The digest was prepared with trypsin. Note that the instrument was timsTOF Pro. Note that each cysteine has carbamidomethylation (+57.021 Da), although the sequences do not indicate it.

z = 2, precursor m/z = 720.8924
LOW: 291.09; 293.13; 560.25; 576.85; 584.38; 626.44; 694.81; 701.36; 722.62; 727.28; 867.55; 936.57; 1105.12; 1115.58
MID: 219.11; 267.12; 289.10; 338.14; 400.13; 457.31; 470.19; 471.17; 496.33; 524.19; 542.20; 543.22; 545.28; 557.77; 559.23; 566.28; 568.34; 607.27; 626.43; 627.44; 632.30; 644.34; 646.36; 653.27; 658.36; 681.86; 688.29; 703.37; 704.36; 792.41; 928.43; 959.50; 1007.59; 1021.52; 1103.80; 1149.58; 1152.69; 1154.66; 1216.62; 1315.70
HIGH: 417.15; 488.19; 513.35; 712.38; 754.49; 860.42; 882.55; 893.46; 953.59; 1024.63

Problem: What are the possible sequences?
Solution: CQQAAQQLPLKR, 0.99

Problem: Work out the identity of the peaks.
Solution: y4 (513.35); y6 (754.49); y7 (882.55); y8 (953.59); y9 (1024.63); y10 (1152.69); y10++ (576.85); b2 (289.10); b3 (417.15); b4 (488.19); b5 (559.23); b8 (928.43); y8-NH3 (936.57); y9-NH3 (1007.59); y10-NH3++ (568.34); b3-NH3 (400.13); b5-NH3 (542.20); parent-NH3++ (712.38)